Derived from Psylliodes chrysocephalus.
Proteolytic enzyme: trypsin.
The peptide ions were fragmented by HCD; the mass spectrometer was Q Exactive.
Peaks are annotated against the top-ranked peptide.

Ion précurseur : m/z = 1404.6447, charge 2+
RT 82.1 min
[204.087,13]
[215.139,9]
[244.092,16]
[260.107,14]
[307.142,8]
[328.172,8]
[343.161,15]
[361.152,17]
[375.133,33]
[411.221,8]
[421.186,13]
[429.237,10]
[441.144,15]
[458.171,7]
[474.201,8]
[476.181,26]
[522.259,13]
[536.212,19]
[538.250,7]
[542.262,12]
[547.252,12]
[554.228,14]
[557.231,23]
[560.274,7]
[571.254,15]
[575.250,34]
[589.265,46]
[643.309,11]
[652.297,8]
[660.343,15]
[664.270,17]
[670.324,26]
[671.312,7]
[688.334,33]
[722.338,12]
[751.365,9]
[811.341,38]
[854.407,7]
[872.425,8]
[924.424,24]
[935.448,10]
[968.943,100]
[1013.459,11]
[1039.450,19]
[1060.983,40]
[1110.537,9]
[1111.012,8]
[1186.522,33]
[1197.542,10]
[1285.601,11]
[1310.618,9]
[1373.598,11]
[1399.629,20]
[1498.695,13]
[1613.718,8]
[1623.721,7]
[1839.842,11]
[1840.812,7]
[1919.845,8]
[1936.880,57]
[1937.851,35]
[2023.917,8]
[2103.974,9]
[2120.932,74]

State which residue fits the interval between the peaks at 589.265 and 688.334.
Taking the difference yields 99.069, in agreement with valine (V), residue mass 99.068.

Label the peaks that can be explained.
- 307.142: y2
- 421.186: y3
- 536.212: y4
- 664.270: y5
- 811.341: y6
- 924.424: y7
- 1039.450: y8
- 1186.522: y9
- 1285.601: y10
- 1399.629: y11
- 1498.695: y12
- 1613.718: y13
- 1839.842: y15
- 1936.880: y16
- 968.943: y16^2
- 2023.917: y17
- 2120.932: y18
- 1060.983: y18^2
- 215.139: b2
- 589.265: b5
- 688.334: b6
- 872.425: b8
- 1919.845: y16-NH3
- 328.172: b3-H2O
- 571.254: b5-H2O
- 670.324: b6-H2O
- 671.312: b6-NH3
- 854.407: b8-H2O
- 660.343: a6
- 244.092: int(QD)
- 260.107: int(MQ)
- 343.161: int(QDV)
- 361.152: int(TMQ)
- 375.133: int(MQD)
- 474.201: int(MQDV)
- 476.181: int(TMQD)
- 538.250: int(PPEDV)
- 652.297: int(PPEDVN)

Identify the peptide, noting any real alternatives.
ITMQDVPSPPEDVNVFDIFQDNC(cam)K [99%]

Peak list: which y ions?
y2, y3, y4, y5, y6, y7, y8, y9, y10, y11, y12, y13, y15, y16, y17 and y18.

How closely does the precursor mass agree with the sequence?
A theoretical m/z of 1404.6464 puts the error at -1.2 ppm.